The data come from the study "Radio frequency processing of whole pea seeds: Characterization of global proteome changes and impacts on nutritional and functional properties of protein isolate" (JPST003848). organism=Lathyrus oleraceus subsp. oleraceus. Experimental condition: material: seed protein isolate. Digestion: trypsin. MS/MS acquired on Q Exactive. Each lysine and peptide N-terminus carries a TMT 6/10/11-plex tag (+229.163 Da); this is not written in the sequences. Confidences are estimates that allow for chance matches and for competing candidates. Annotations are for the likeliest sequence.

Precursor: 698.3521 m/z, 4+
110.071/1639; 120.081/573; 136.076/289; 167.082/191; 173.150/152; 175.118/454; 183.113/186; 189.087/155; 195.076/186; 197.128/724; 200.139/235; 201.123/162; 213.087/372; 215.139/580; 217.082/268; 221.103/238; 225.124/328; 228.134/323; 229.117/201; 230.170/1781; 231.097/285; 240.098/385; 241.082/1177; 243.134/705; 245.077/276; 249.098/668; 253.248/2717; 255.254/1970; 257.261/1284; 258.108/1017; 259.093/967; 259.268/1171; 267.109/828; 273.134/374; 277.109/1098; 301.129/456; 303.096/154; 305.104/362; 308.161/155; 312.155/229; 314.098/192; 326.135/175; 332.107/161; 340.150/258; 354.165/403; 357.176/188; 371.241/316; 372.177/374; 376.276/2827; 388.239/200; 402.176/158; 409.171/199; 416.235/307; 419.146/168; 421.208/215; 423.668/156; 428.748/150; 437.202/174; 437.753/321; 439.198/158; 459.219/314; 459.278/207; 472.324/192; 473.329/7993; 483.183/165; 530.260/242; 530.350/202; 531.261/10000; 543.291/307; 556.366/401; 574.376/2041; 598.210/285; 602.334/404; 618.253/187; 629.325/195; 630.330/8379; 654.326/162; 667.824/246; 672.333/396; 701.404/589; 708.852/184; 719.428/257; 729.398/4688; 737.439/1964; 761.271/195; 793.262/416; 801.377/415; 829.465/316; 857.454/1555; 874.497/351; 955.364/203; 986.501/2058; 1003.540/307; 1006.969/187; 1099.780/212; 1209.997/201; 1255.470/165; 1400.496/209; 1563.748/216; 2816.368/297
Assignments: 110.07 -> Imm-H, 136.08 -> Imm-Y, 189.09 -> internal-DT-CO, 200.14 -> internal-VQ-CO, 201.12 -> internal-EV-CO, 215.14 -> internal-EI-CO, 217.08 -> internal-DT, 225.12 -> internal-EI-H2O, 228.13 -> internal-VQ, 229.12 -> internal-EV, 230.17 -> tag ion, 231.10 -> internal-EE-CO, 240.10 -> internal-QE-H2O, 241.08 -> internal-EE-H2O, 243.13 -> internal-EI, 245.08 -> internal-ED, 249.10 -> internal-EH-H2O, 258.11 -> internal-QE, 259.09 -> internal-EE, 267.11 -> internal-EH, 273.13 -> internal-HY-CO, 301.13 -> internal-HY, 314.10 -> internal-DTD-H2O, 332.11 -> internal-DTD, 354.17 -> internal-EIE-H2O, 357.18 -> internal-VQE, 372.18 -> internal-EIE, 376.28 -> y1, 388.24 -> a2, 402.18 -> internal-HYT, 416.24 -> b2, 428.75 -> y5-H2O^2, 437.75 -> y5^2, 473.33 -> y2, 483.18 -> internal-TDEH, 531.26 -> b3, 556.37 -> y3-H2O, 574.38 -> y3, 602.33 -> a4, 630.33 -> b4, 667.82 -> y9^2, 701.40 -> a5, 708.85 -> y10-NH3^2, 719.43 -> y4-H2O, 729.40 -> b5, 737.44 -> y4, 829.47 -> a6, 857.45 -> b6, 874.50 -> y5, 986.50 -> b7, 1003.54 -> y6
Candidate peptides:
#1 GEDVVQEIEEVDTDEHYTPK (99%)
Modifications: only the fixed ones; Theoretical neutral mass: 2789.3649 Da; Error: +5.2 ppm; Explained intensity: 76%; Bonds covered: 13 of 19; From protein: Peptidyl-prolyl cis-trans isomerase (KIW84_064893, A0A9D5A9N6); Residues: 197-216; Organism: Pisum sativum; Neutral mass: 2789.379 Da; Residues the ladder does not order: G1-E2, I8-V11, D12-D14